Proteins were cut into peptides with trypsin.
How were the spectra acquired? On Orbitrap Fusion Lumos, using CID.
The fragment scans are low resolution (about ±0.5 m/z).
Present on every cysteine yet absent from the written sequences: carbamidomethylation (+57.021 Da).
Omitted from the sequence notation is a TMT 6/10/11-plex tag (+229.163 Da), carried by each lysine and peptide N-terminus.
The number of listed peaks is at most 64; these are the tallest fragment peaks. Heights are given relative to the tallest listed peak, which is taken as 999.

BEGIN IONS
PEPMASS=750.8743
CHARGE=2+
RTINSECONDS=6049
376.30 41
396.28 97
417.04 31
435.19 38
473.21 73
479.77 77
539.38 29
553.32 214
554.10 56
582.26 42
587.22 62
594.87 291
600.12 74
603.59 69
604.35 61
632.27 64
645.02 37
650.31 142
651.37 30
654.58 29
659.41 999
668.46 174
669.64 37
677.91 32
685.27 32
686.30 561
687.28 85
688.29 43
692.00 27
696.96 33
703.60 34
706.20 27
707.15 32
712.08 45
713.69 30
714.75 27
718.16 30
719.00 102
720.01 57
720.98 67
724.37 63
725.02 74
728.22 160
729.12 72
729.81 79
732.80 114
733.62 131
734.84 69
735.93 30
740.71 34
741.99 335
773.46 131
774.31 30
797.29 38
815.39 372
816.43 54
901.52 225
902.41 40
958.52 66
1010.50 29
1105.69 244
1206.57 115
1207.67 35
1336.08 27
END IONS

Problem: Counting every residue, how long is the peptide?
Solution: The peptide has 11 residues.

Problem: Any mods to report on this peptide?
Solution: Negative.

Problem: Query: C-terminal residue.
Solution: Phenylalanine [F].

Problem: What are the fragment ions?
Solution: y3 +TEF 396.28, y6 +QGF 728.22, y7 +S 815.39, b3 +EDL 587.22, b4 +V 686.30, b5 +S 773.46, b6 +Q 901.52, b7 +G 958.52, b8 +F 1105.69, b9 +T 1206.57, y5-H2O 582.26, y7-H2O 797.29, y9-NH3 1010.50, b4-H2O 668.46, parent-H2O++ 741.99, b4-H2O isotope 669.64, b4 isotope 687.28, y6 isotope 729.12, b5 isotope 774.31, y7 isotope 816.43, b6 isotope 902.41, b9 isotope 1207.67

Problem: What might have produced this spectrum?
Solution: EDLVSQGFTEF - almost certain

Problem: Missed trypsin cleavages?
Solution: There are none.